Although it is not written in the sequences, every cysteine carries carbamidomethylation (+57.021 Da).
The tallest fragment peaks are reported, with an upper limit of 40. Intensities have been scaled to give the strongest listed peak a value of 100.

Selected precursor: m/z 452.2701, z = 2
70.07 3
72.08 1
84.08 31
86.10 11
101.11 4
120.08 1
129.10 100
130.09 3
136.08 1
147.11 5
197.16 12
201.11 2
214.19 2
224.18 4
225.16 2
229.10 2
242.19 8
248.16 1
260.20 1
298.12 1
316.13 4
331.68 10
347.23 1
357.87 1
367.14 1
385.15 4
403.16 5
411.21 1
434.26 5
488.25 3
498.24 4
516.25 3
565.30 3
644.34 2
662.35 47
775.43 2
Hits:
1) KIPMSSIK | near certain
Chemical formula: C40H74N10O11S
Theoretical neutral mass: 902.5259 Da
Error: -0.3 ppm
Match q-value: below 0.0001
Protein match: 3-oxoacyl-(Acyl-carrier-protein) synthase 2 (BATR1942_00925, A0ABM5LTI8)
What each peak is: 70.07 is Imm-P, 84.08 is Imm-K-NH3, 86.10 is Imm-L/I, 101.11 is a1, 129.10 is y1-H2O, 130.09 is y1-NH3, 147.11 is y1, 214.19 is a2, 224.18 is b2-H2O, 225.16 is b2-NH3, 242.19 is b2, 260.20 is y2, 298.12 is internal PMS-H2O, 316.13 is internal PMS, 331.68 is y6++, 347.23 is y3, 403.16 is internal PMSS, 434.26 is y4, 516.25 is internal PMSSI, 565.30 is y5, 644.34 is b6, 662.35 is y6, 775.43 is y7

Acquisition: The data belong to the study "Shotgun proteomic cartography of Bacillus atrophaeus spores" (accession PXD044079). Organism(s): Bacillus atrophaeus ATCC 9372. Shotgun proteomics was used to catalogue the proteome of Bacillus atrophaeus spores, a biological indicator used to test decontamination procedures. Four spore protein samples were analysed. Recorded for this sample: strain: ATCC 9372; material: spores; extract: SDS-PAGE single band, trypsin digest. Proteins were subjected to digestion with trypsin. The mass spectrometer used for acquisition was Q Exactive HF.